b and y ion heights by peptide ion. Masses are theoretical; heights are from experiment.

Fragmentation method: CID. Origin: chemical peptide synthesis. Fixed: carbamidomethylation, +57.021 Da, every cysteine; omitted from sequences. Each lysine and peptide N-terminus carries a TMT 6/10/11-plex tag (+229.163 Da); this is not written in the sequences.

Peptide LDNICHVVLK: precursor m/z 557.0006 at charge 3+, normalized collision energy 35
343.254:40 = b1
376.276:250 = y1
412.781:90 = y5^2
458.281:80 = b2
489.360:500 = y2
491.753:649 = b6^2
492.797:559 = y6^2
541.287:300 = b7^2
572.324:60 = b3
588.428:999 = y3
590.821:569 = b8^2
606.360:90 = y8^2
647.363:140 = b9^2
685.408:140 = b4
687.497:310 = y4
824.556:50 = y5
845.439:370 = b5
982.498:30 = b6

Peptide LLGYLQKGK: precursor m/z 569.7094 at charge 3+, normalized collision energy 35
188.642:20 = y1^2
343.254:270 = b1
376.276:50 = y1
395.781:110 = y3^2
433.297:180 = y2
456.338:160 = b2
513.360:80 = b3
516.352:120 = y5^2
597.884:130 = y6^2
626.395:430 = y7^2
637.915:210 = b7^2
666.426:80 = b8^2
676.423:130 = b4
682.937:999 = y8^2
789.507:100 = b5
790.555:120 = y3
917.566:50 = b6
918.614:40 = y4
1031.698:20 = y5

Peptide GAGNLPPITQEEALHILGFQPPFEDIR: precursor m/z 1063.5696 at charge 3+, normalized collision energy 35
403.230:20 = y3
501.256:20 = y8^2
529.293:130 = b4
642.377:430 = b5
679.341:10 = y5
739.430:30 = b6
776.394:70 = y6
784.915:40 = y13^2
841.457:20 = y14^2
873.446:869 = y7
876.975:10 = y15^2
879.473:460 = b15^2
936.015:410 = b16^2
941.497:20 = y16^2
949.567:210 = b8
992.557:589 = b17^2
1001.505:100 = y8
1021.068:240 = b18^2
1050.615:30 = b9
1094.602:230 = b19^2
1120.571:20 = y19^2
1148.573:160 = y9
1158.631:999 = b20^2
1178.673:60 = b10
1205.595:549 = y10
1207.157:110 = b21^2
1225.639:10 = y21^2
1274.166:130 = y22^2
1307.716:50 = b11
1318.679:549 = y11
1329.218:10 = b23^2
1330.708:10 = y23^2
1393.739:60 = b24^2
1416.240:10 = y25^2
1431.763:200 = y12
1436.758:60 = b12
1451.759:380 = y26^2
1507.795:150 = b13
1568.822:120 = y13
1620.879:290 = b14
1681.906:20 = y14
1752.943:10 = y15
1757.938:10 = b15
1871.022:10 = b16

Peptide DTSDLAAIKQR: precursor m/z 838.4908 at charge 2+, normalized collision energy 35
303.178:10 = y2
345.197:140 = b1
446.245:60 = b2
458.301:10 = y6^2
514.843:330 = y7^2
533.277:50 = b3
572.356:30 = y8^2
615.872:10 = y9^2
648.304:999 = b4
660.435:140 = y3
666.396:979 = y10^2
687.406:90 = b9^2
751.435:170 = b10^2
761.388:250 = b5
773.519:110 = y4
832.425:20 = b6
844.557:130 = y5
903.462:150 = b7
915.594:180 = y6
1016.546:90 = b8
1028.678:909 = y7
1143.705:60 = y8
1230.737:90 = y9
1331.784:170 = y10
1373.804:30 = b9
1501.863:100 = b10

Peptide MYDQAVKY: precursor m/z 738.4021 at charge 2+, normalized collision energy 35
361.211:140 = b1
524.274:90 = b2
539.339:260 = y2
558.300:70 = y7^2
638.407:130 = y3
639.301:999 = b3
647.865:450 = b7^2
709.445:110 = y4
767.360:100 = b4
837.503:569 = y5
838.397:410 = b5
937.465:170 = b6
952.530:130 = y6
1115.593:190 = y7

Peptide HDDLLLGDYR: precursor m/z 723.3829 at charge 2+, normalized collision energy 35
338.182:749 = y2
482.256:150 = b2
482.759:50 = y8^2
597.283:300 = b3
710.367:150 = b4
823.451:100 = b5
849.483:300 = y7
936.535:100 = b6
964.510:150 = y8
1079.537:50 = y9
1108.584:999 = b8

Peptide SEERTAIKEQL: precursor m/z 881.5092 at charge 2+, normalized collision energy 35
317.202:26 = b1
446.245:92 = b2
575.287:118 = b3
594.369:237 = y8^2
658.890:355 = y9^2
687.411:302 = b8^2
723.412:39 = y10^2
731.389:105 = b4
746.461:210 = y4
751.933:592 = b9^2
815.962:999 = b10^2
832.436:39 = b5
859.545:302 = y5
903.473:39 = b6
930.582:92 = y6
1016.557:118 = b7
1031.630:158 = y7
1187.731:118 = y8
1316.774:79 = y9
1373.815:13 = b8
1445.816:26 = y10
1502.858:13 = b9

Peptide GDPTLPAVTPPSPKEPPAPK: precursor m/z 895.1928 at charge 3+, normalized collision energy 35
287.192:20 = b1
369.739:30 = y5^2
376.276:50 = y1
402.219:500 = b2
473.328:300 = y2
544.366:70 = y3
600.319:80 = b4
641.418:90 = y4
661.416:270 = y8^2
704.932:70 = y9^2
713.403:410 = b5
738.471:619 = y5
753.458:60 = y10^2
801.985:999 = y11^2
810.456:30 = b6
852.508:210 = y12^2
867.514:60 = y6
881.493:70 = b7
902.043:20 = y13^2
909.032:60 = b14^2
937.561:20 = y14^2
973.554:739 = b15^2
980.561:200 = b8
986.088:569 = y15^2
1022.080:20 = b16^2
1042.630:40 = y16^2
1081.609:390 = b9
1093.153:20 = y17^2
1106.125:180 = b18^2
1141.680:599 = y18^2
1224.772:10 = y7
1321.824:80 = y8
1362.747:50 = b12
1408.856:30 = y9
1505.909:60 = y10
1602.962:150 = y11
1704.010:30 = y12

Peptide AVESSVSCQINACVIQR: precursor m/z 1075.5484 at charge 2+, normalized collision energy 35
301.207:60 = b1
303.178:10 = y2
400.276:260 = b2
416.262:170 = y3
487.266:50 = y8^2
515.330:110 = y4
529.318:669 = b3
551.295:10 = y9^2
616.350:789 = b4
631.311:30 = y10^2
674.827:80 = y11^2
675.361:360 = y5
703.382:629 = b5
724.361:10 = y12^2
746.398:310 = y6
767.877:20 = y13^2
802.451:509 = b6
811.393:30 = y14^2
860.441:679 = y7
875.914:30 = y15^2
889.483:390 = b7
925.448:50 = y16^2
973.525:410 = y8
1049.513:190 = b8
1101.583:210 = y9
1177.572:450 = b9
1261.614:350 = y10
1290.656:470 = b10
1348.646:999 = y11
1404.699:270 = b11
1447.714:250 = y12
1475.736:200 = b12
1534.746:320 = y13
1621.778:470 = y14
1635.767:70 = b13
1734.835:170 = b14
1750.821:270 = y15
1847.919:70 = b15
1849.890:190 = y16
1975.978:120 = b16

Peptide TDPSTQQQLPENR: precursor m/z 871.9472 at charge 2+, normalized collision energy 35
289.162:40 = y2
331.218:50 = b1
446.245:839 = b2
515.257:120 = y4
628.341:70 = y5
630.330:10 = b4
706.842:10 = y12^2
731.377:20 = b5
756.400:30 = y6
859.436:20 = b6
884.458:30 = y7
987.494:30 = b7
1012.517:20 = y8
1113.565:30 = y9
1115.553:80 = b8
1200.597:30 = y10
1228.637:170 = b9
1297.650:999 = y11
1412.676:40 = y12
1454.732:80 = b11
1568.775:20 = b12

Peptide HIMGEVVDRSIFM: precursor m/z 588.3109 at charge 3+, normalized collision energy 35
297.127:130 = y2
367.229:10 = b1
399.212:120 = b5^2
434.223:40 = y7^2
448.747:170 = b6^2
480.313:60 = b2
483.758:40 = y8^2
497.243:20 = y4
498.281:40 = b7^2
548.279:30 = y9^2
555.794:130 = b8^2
576.790:20 = y10^2
611.354:20 = b3
633.845:50 = b9^2
653.344:10 = y5
668.375:30 = b4
677.361:90 = b10^2
733.903:999 = b11^2
768.371:80 = y6
797.418:50 = b5
807.437:569 = b12^2
867.439:90 = y7
896.486:20 = b6
966.508:10 = y8

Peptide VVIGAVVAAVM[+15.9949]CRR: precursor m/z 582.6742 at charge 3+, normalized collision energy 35
669.450:666 = b5
709.392:333 = y13^2
768.518:999 = b6
786.452:333 = b13^2

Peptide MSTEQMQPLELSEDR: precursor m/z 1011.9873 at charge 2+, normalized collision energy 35
290.146:30 = y2
361.211:110 = b1
419.188:10 = y3
448.243:90 = b2
506.221:70 = y4
543.775:10 = y9^2
549.290:90 = b3
619.305:270 = y5
678.333:330 = b4
737.846:20 = y12^2
748.347:110 = y6
788.370:20 = y13^2
806.392:460 = b5
831.886:20 = y14^2
861.431:60 = y7
937.432:390 = b6
958.484:999 = y8
1065.491:979 = b7
1086.543:150 = y9
1162.543:40 = b8
1217.583:260 = y10
1275.627:140 = b9
1345.642:230 = y11
1404.670:280 = b10
1474.684:110 = y12
1517.754:110 = b11
1575.732:120 = y13
1604.786:20 = b12
1662.764:210 = y14
1733.829:50 = b13
1848.856:270 = b14